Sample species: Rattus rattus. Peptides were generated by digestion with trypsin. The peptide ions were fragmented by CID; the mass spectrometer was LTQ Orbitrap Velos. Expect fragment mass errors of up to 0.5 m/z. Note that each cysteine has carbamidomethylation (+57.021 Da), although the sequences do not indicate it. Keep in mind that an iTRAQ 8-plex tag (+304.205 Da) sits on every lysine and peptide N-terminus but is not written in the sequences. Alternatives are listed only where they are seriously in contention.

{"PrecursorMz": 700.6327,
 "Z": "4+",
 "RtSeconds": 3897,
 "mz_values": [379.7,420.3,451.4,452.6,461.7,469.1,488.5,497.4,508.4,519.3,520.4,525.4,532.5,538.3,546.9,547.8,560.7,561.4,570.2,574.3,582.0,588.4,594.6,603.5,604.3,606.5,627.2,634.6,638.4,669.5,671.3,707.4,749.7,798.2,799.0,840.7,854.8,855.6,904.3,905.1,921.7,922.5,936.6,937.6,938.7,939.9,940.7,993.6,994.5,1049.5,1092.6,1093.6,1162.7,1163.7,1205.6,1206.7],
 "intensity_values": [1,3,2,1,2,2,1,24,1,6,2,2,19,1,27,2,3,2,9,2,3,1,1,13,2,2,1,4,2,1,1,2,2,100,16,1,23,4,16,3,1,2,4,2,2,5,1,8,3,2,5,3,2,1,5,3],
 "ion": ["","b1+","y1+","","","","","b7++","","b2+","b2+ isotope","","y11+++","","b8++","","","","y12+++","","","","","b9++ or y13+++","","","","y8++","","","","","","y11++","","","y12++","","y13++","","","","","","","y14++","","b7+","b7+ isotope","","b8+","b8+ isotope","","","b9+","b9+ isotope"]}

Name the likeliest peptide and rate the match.
- DVSTSQAVLPDDFPRYPVGK - almost certain, 99%

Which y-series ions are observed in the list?
y1, y8, y11, y12, y13 and y14.

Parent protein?
Insulin-like growth factor 2 (Igf2, P01346, Rattus norvegicus), residues 93 to 112.

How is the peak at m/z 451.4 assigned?
m/z: 451.4 | Ion: y1+ | Description: the last residue (K), charge 1+